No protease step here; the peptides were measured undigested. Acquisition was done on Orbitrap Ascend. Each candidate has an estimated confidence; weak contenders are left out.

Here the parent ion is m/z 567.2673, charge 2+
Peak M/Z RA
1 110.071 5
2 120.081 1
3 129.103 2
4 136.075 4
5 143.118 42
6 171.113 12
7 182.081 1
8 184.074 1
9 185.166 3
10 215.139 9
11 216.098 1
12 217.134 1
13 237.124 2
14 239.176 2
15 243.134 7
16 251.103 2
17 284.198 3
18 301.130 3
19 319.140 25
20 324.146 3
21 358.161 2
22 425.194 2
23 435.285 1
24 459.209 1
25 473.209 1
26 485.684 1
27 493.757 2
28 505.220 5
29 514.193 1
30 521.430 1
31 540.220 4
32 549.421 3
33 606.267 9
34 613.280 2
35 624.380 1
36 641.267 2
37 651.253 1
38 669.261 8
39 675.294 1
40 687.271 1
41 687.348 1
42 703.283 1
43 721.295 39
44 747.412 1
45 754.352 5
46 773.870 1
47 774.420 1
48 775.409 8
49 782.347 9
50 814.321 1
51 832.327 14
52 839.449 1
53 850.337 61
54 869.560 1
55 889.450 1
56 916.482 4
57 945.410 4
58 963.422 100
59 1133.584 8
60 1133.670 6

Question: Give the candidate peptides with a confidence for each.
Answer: AVIEDTWHY
Est. probability: 99%

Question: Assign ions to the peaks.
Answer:
mz,ion
110.071,imm(H)
136.075,imm(Y)
143.118,a2
171.113,b2
182.081,y1
215.139,int(IE-CO)
243.134,int(IE)
284.198,b3
301.130,y2-H2O
319.140,y2
324.146,int(WH)
358.161,int(IED)
425.194,int(TWH)
459.209,int(IEDT)
473.209,y7-H2O²⁺
505.220,y3
540.220,int(DTWH)
606.267,y4
703.283,y5-H2O
721.295,y5
832.327,y6-H2O
850.337,y6
945.410,y7-H2O
963.422,y7